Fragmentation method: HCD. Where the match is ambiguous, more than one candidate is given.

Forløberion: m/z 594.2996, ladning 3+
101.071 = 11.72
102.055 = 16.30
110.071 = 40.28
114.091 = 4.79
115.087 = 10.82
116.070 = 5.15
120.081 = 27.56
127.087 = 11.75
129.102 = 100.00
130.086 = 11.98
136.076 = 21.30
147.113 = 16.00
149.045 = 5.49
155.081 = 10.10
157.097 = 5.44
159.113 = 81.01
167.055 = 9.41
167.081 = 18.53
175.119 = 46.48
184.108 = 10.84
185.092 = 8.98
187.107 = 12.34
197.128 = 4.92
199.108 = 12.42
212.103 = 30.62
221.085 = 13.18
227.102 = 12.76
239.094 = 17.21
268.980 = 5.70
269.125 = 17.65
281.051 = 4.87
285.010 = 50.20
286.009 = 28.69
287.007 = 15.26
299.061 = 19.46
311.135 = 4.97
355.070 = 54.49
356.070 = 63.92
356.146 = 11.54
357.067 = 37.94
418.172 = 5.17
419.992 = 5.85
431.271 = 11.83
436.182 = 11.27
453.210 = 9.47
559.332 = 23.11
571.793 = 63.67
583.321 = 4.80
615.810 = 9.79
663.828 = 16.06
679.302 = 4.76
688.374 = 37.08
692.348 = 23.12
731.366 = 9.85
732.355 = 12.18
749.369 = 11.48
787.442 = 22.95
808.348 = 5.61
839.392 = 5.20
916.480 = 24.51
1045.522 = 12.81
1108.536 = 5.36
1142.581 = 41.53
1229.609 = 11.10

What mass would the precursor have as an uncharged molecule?
Taking the proton mass 1.00728 off the m/z and then multiplying by 3 gives 1779.877 Da.

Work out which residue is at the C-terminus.
That is arginine (R).

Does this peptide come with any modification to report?
No, there is none to report.

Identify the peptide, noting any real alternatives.
1. SVPNGPSPEEVEQQKR, 99%

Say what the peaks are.
a2+ 159.113, y9++ 571.793, y1+ 175.119, y9+ 1142.581, y5+ 688.374, y7+ 916.480, y12++ 692.348, y4+ 559.332, y6+ 787.442, internal PNG 269.125, Imm-E 102.055, y11++ 663.828, y8+ 1045.522, b2+ 187.107, y3+ 431.271, Imm-Q 101.071, internal PEE 356.146, y13++ 749.369, y10+ 1229.609, internal PNGPS 453.210

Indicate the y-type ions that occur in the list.
y1, y3, y4, y5, y6, y7, y8, y9, y10, y11, y12 and y13.

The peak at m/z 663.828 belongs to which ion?
Ion y11++ is the peak at m/z 663.828: the last 11 residues (PSPEEVEQQKR), charge 2+.